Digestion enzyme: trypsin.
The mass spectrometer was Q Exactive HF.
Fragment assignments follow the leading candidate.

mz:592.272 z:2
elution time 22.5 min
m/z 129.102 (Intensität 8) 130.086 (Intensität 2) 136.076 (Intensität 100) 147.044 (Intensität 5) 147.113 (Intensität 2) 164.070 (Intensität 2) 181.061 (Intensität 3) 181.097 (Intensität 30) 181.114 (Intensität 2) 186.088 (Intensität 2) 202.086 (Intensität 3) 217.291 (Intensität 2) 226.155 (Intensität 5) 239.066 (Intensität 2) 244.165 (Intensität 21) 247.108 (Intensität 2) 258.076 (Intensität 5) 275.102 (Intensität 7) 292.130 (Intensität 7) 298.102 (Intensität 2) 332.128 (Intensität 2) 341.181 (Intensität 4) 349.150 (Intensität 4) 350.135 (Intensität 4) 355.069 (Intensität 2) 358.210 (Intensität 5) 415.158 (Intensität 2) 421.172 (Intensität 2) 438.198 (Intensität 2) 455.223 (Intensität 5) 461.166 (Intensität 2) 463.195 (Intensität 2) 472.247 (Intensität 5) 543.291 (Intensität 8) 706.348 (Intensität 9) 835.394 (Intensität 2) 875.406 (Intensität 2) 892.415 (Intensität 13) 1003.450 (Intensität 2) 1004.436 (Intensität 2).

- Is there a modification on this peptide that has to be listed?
  None.

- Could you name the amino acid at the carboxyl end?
  Lysine (K).

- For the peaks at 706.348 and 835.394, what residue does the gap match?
  The residue matching the gap of 129.046 is glutamate (E), residue mass 129.043.

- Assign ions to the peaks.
  y1+	147.113
y2+	244.165
y3+	358.210
y4+	472.247
y5+	543.291
y6+	706.348
y7+	835.394
y8+	892.415
b2+	292.130
b3+	349.150
y1-H2O+	129.102
y1-NH3+	130.086
y2-H2O+	226.155
y3-NH3+	341.181
y4-NH3+	455.223
y8-NH3++	438.198
y9-NH3+	1003.450
b2-NH3+	275.102
b3-NH3+	332.128
b4-NH3+	461.166
QG internal	186.088
GEY internal	350.135
GEYA internal	421.172
YANN internal	463.195
imm. Y	136.076

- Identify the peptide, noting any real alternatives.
  YQGEYANNPK
Probability: 0.99
Close rivals: none found

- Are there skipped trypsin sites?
  None present.

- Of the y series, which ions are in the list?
  y1, y2, y3, y4, y5, y6, y7 and y8.

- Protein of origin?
  Probable glucan 1,3-beta-glucosidase A (exgA, A1D4Q5, Neosartorya fischeri), residues 329 to 338 (not unique: other genes encoding it, 3).

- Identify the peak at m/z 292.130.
  m/z 292.130 is labelled b2+, which refers to the first 2 residues (YQ), charge 1+.